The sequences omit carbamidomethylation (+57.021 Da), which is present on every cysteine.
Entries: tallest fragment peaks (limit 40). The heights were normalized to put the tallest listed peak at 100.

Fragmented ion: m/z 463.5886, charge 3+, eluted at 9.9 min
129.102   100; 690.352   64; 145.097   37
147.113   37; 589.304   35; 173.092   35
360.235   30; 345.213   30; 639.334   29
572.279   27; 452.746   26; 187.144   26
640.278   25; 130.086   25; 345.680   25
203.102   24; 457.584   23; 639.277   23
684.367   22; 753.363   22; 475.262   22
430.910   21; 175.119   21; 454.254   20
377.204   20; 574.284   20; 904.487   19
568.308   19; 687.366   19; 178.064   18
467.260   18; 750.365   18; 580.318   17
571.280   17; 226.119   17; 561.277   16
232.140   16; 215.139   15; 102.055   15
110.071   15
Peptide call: ENKITITNDKGR (almost certain, 99%)
Molecular formula: C57H101N19O21; Explained intensity: 35%; Cleavages seen: 7 of 11; Residues whose order the peaks leave open: E1-I4, T5-I6
Ion assignments:
  102.06 a_1
  175.12 y_1
  232.14 y_2
  345.68 y_6++
  360.24 y_3
  452.75 y_8++
  457.58 p-H2O+++
  467.26 b_4-H2O
  475.26 y_4
  568.31 b_5-H2O
  572.28 y_5-NH3
  589.30 y_5
  690.35 y_6
  904.49 y_8

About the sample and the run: The analysed material came from Homo sapiens. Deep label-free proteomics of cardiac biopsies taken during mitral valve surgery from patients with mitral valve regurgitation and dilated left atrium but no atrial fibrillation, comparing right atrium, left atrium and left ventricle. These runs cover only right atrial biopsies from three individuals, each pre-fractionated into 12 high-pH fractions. Sample conditions: material: right atrium biopsy; clinical group: mitral valve regurgitation; fraction: 7. The peptides come from proteins digested with trypsin. The fragmentation method was HCD, and the measurements were made on Q Exactive.